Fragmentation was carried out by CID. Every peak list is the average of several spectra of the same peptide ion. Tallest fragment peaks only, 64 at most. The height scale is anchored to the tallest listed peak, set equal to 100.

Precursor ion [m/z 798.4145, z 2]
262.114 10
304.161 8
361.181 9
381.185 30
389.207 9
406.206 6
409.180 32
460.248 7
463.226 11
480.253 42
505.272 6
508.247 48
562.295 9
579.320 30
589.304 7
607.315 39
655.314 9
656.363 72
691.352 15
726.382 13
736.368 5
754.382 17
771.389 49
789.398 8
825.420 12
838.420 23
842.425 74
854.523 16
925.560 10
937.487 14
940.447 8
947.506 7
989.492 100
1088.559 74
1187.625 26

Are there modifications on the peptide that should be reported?
No, nothing to report.

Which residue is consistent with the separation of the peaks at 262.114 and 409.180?
The distance between the peaks is 147.066, which fits the residue mass of phenylalanine (F), 147.068.

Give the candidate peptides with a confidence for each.
GFGFVVFADPAVVDR, probability 99%

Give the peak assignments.
y9: 989.492
y10: 1088.559
y8: 842.425
y6: 656.363
y7: 771.389
b5: 508.247
a5: 480.253
b6: 607.315
b4: 409.180
a6: 579.320
a4: 381.185
y11: 1187.625
b7: 754.382
a7: 726.382
b8: 825.420
b3: 262.114
y3: 389.207
int. GFV: 304.161
b9: 940.447
prec-H2O++: 789.398
b6-H2O: 589.304
b7-H2O: 736.368